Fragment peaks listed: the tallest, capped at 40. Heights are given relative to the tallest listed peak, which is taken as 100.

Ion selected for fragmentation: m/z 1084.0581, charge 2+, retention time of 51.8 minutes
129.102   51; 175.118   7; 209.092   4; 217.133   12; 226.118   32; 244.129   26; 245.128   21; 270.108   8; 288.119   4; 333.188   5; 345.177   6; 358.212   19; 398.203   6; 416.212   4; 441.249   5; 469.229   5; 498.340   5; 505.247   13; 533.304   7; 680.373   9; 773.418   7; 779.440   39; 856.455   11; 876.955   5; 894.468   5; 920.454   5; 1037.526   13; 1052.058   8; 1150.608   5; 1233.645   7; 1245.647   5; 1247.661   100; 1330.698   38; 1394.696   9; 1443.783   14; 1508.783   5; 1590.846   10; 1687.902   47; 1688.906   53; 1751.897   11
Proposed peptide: ATDKPFLM(ox)PIE(me)DVFSITGR
Chance of being right: 90%
Competing matches: nothing close
PTMs: oxidation on M8 and methylation on E11
Theoretical neutral mass: 2166.1031 Da
Precursor error: -0.7 ppm
Bonds covered: 12 of 18
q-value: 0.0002
Protein: Elongation factor Tu (tuf, A0A2G9IHV0)
Residues: 207-225
Organism: Prevotella intermedia
Observed mass: 2166.102 Da
Order not shown by the fragments: A1-D3, P5-L7, S15-I16, T17-G18
Interpreted peaks: 175.118 [y1]; 270.108 [b3-18]; 288.119 [b3]; 333.188 [y3]; 345.177 [internal TDK]; 358.212 [internal PFL]; 398.203 [b4-18]; 416.212 [b4]; 469.229 [internal PIE(me)D]; 505.247 [internal PFLM(ox)]; 533.304 [y5]; 680.373 [y6]; 773.418 [b7]; 779.440 [y7]; 856.455 [b8-64]; 894.468 [y8]; 920.454 [b8]; 1037.526 [y9]; 1052.058 [parent-64^2]; 1150.608 [y10]; 1247.661 [y11]; 1330.698 [y12-64]; 1394.696 [y12]; 1443.783 [y13-64]; 1590.846 [y14-64]; 1687.902 [y15-64]; 1688.906 [y15-64+i]; 1751.897 [y15]

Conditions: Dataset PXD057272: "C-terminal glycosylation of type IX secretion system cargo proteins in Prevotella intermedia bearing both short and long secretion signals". The material is from Prevotella intermedia ATCC 25611 = DSM 20706. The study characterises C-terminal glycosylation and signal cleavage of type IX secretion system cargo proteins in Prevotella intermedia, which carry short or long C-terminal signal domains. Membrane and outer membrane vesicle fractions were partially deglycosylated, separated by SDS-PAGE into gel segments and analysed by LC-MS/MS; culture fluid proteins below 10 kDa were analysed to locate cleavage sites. Conditions of this sample: strain: ATCC 25611; medium: brain-heart infusion and tryptic soy broth with hemin, vitamin K and cysteine; time: 24 h growth. Protease: trypsin. Instrument used: Orbitrap Fusion Lumos.